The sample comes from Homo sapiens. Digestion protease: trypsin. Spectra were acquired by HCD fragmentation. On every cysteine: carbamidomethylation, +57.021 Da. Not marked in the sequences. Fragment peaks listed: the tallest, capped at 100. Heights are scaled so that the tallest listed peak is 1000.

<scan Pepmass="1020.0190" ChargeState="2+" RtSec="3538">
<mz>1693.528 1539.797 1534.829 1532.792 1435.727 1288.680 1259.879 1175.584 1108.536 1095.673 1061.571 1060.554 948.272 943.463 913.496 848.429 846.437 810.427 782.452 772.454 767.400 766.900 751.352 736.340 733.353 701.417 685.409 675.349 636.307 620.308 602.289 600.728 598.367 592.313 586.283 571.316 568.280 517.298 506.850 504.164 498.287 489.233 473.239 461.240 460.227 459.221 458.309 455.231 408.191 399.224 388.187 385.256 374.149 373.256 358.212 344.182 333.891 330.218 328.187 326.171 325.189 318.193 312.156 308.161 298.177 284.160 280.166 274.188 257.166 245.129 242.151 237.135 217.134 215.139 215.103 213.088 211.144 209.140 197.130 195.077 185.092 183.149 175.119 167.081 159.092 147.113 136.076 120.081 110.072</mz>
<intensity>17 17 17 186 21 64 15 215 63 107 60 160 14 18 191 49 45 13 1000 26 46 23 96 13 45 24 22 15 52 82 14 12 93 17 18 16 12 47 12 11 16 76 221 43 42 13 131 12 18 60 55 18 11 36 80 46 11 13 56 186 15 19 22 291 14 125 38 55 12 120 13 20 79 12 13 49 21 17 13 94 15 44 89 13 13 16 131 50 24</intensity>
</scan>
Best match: [Acetyl]-TSIYPFLDFMPSPQVVR
Confidence in the match: 0.99
Elemental formula: C96H143N21O26S; Calculated monoisotopic mass: 2038.0234 Da; Mass error: +0.0 ppm; Protein: Biotinidase (BTD, P43251); Organism: Homo sapiens; Precursor neutral mass: 2038.023 Da; Order taken from the database: T1-I3, P13-Q14
Identified fragments: 175.119 (y1), 274.188 (y2), 373.256 (y3), 598.367 (y5), 685.409 (y6), 782.452 (y7), 913.496 (y8), 1060.554 (y9), 1175.584 (y10), 1288.680 (y11), 1435.727 (y12), 1532.792 (y13), 766.900 (y13^2+), 848.429 (y14^2+), 344.182 (b3), 751.352 (b6), 257.166 (y2-NH3), 213.088 (b2-H2O), 326.171 (b3-H2O), 489.233 (b4-H2O), 586.283 (b5-H2O), 733.353 (b6-H2O), 846.437 (b7-H2O), 1108.536 (b9-H2O), 167.081 (internal PS-H2O), 185.092 (internal PS), 217.134 (internal PF-CO), 245.129 (internal PF), 325.189 (internal PQV), 358.212 (internal PFL), 408.191 (internal YPF), 461.240 (internal SIYP), 473.239 (internal PFLD), 620.308 (internal PFLDF), 120.081 (immonium F), 136.076 (immonium Y)